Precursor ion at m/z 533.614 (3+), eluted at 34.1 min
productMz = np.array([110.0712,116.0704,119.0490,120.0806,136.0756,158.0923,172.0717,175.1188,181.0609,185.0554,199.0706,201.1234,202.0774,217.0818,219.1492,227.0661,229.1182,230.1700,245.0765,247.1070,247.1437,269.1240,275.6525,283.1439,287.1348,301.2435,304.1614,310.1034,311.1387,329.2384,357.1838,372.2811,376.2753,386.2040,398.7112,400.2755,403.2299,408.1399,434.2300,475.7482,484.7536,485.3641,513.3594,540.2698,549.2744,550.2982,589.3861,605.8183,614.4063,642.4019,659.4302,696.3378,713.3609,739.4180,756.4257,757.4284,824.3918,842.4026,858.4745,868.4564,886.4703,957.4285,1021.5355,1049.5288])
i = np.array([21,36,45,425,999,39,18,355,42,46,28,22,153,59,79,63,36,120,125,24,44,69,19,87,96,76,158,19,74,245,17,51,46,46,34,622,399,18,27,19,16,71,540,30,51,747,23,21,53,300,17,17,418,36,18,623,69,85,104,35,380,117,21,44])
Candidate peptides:
1. [+229.1629]-VALEDEYFVER (confident, 99%)
Molecular formula: C70[13C]4H112N15[15N]O23; Monoisotopic mass: 1597.8191 Da; Order taken from the database: none
Peak identities: imm Y 136.0756 | y4+ 550.2982 | b5+ 757.4284 | b2+ 400.2755 | b3+ 513.3594 | imm F 120.0806 | y5+ 713.3609 | y3+ 403.2299 | b6+ 886.4703 | y1+ 175.1188 | b4+ 642.4019 | b1+ 329.2384 | y2+ 304.1614 | int. ED 245.0765 | whole tag 230.1700 | y7+ 957.4285 | a6+ 858.4745 | y2-NH3+ 287.1348 | int. YF-CO 283.1439 | y6+ 842.4026 | int. FV-CO 219.1492 | a1+ 301.2435 | int. YF 311.1387 | a3+ 485.3641 | y6-H2O+ 824.3918 | int. ED-H2O 227.0661 | int. ED-CO 217.0818 | a4+ 614.4063 | a2+ 372.2811 | y3-NH3+ 386.2040 | b7+ 1049.5288 | int. FV 247.1437 | y1-NH3+ 158.0923 | b5-H2O+ 739.4180 | int. VE 229.1182 | b6-H2O+ 868.4564 | int. VE-CO 201.1234 | a7+ 1021.5355 | y4++ 275.6525 | int. DEY 408.1399 | y5-NH3+ 696.3378 | y5++ 357.1838

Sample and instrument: The sample was taken from Chryseobacterium sp. P567. Sample conditions: strain: WX1; material: cells; time: 24 h; medium: doxycycline degradation medium. The enzyme used for digestion was trypsin. Fragmentation was carried out by HCD, with Orbitrap Exploris 480 as the instrument.